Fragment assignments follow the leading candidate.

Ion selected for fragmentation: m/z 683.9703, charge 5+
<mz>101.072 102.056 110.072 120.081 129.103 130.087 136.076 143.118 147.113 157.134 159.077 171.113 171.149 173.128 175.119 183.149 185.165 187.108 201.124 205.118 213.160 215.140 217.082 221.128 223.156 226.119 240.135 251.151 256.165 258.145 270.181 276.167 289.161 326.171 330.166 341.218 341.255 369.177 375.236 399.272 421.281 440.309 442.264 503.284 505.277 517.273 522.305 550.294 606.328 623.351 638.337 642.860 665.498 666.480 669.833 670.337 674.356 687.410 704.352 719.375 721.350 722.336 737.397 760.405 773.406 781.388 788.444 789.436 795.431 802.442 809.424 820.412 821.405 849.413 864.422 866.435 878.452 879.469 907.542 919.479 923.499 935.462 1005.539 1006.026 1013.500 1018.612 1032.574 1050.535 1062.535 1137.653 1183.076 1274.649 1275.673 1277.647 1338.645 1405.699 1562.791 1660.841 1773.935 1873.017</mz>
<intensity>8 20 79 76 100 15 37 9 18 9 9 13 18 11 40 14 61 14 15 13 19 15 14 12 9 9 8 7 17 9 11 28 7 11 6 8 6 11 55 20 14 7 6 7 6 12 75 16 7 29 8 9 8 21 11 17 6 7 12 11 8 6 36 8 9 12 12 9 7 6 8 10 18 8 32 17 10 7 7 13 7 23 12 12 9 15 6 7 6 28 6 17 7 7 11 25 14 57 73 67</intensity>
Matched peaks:
- 102.056: immonium E
- 110.072: immonium H
- 120.081: immonium F
- 129.103: a2
- 173.128: int. VT-CO
- 175.119: y1
- 185.165: int. VI-CO
- 201.124: int. VT
- 213.160: int. VI
- 223.156: int. HI-CO
- 240.135: int. EK-H2O
- 251.151: int. HI
- 256.165: b3
- 258.145: int. EK
- 270.181: int. GVI
- 276.167: y2
- 375.236: y3
- 505.277: y4-NH3
- 517.273: y9-NH3^2
- 522.305: y4
- 606.328: y5-NH3
- 623.351: y5
- 638.337: y11-H2O^2
- 642.860: b11^2
- 719.375: y6-H2O
- 737.397: y6
- 773.406: b14^2
- 789.436: b21^3
- 849.413: y7-NH3
- 866.435: y7
- 878.452: b16-H2O^2
- 1005.539: b18^2
- 1018.612: b9
- 1137.653: b10-H2O
- 1275.673: y11-H2O
- 1660.841: b15
- 1773.935: b16
- 1873.017: b17
Leading candidate: VGVIVHREKHEGGFDLVHIKDALENTFVTR
Reliability: secure, 99%
Alternative assignments: none
Molecular formula: C153H243N45O44
Monoisotopic mass: 3414.8161 Da
Error: -0.3 ppm
Intensity explained: 59%
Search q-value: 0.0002
Residues the ladder does not order: V1-V3, I4-K9, H10-E11, G12-F14, I19-D21, A22-L23

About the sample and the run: Species sampled: Candida albicans. The sample: strain: T0; genotype: wild type; material: cells; medium: YPD; time: exponential phase (OD 1.0-1.5). The peptides come from proteins digested with trypsin. Instrument used: Q Exactive.